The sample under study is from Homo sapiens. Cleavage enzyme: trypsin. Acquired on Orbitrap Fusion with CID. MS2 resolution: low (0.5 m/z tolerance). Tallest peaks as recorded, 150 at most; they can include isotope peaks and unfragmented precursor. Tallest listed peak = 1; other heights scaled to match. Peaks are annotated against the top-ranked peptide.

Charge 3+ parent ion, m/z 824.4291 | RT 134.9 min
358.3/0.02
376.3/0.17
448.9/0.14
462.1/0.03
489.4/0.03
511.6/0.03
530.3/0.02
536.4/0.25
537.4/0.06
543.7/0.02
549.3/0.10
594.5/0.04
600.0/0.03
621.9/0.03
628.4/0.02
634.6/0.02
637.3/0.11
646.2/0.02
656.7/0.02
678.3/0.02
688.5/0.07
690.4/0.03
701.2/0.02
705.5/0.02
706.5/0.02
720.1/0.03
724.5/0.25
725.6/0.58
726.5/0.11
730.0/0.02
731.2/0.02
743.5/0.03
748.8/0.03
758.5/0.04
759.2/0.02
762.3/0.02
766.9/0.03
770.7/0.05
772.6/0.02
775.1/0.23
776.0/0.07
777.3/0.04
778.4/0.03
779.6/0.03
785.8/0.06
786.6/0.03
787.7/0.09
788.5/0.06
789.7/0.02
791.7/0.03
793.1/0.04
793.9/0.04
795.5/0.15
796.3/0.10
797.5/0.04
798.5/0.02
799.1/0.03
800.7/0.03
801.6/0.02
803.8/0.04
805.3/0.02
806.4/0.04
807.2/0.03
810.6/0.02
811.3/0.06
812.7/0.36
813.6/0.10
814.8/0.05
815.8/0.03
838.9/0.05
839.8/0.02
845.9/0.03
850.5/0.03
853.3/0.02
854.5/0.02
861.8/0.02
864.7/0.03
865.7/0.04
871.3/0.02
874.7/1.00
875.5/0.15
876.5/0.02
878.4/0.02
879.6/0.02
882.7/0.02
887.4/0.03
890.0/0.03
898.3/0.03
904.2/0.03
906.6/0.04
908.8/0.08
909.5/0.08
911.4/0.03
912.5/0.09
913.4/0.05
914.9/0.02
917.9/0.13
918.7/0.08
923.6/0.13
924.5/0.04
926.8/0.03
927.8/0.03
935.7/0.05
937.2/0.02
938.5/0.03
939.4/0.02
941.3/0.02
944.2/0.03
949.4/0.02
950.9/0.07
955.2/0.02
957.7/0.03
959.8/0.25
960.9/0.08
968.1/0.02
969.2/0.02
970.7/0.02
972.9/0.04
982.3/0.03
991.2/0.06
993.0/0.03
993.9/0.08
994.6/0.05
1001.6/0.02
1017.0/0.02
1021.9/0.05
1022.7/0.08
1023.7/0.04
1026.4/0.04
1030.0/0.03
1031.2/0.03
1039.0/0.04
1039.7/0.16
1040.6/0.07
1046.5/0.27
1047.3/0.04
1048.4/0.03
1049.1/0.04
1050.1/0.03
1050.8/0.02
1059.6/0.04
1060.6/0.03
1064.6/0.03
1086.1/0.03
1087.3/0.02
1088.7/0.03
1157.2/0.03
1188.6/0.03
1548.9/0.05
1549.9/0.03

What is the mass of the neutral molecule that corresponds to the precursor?
M = (m/z − 1.00728) × 3 = 2470.265 Da.

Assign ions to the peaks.
376.3 y1 +K[TMT6plex]; 536.4 y2 +C[Carbamidomethyl]; 637.3 y3 +T; 724.5 y4 +S; 795.5 y5 +A; 923.6 y6 +Q; 628.4 b4; 912.5 b7 +GQV; 1059.6 b8 +F; 1188.6 b9 +E; 725.6 b11(2+) +NF; 1548.9 b12 +V; 775.1 b12(2+); 874.7 b14(2+) +QA; 917.9 b15(2+) +S; 706.5 y4-18; 959.8 b16-18(2+); 1039.7 b17-18(2+); 537.4 y2 M+1; 913.4 b7 M+1; 924.5 y6 M+1; 1060.6 b8 M+1; 1549.9 b12 M+1

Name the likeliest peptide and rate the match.
[TMT6plex]-QAQAGQVFENFVQASTC[Carbamidomethyl]K[TMT6plex] - 0.99

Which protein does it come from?
[F-actin]-monooxygenase MICAL2 (MICAL2, O94851), residues 9 to 26.

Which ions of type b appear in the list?
b4, b7, b8, b9, b11, b12, b14 and b15.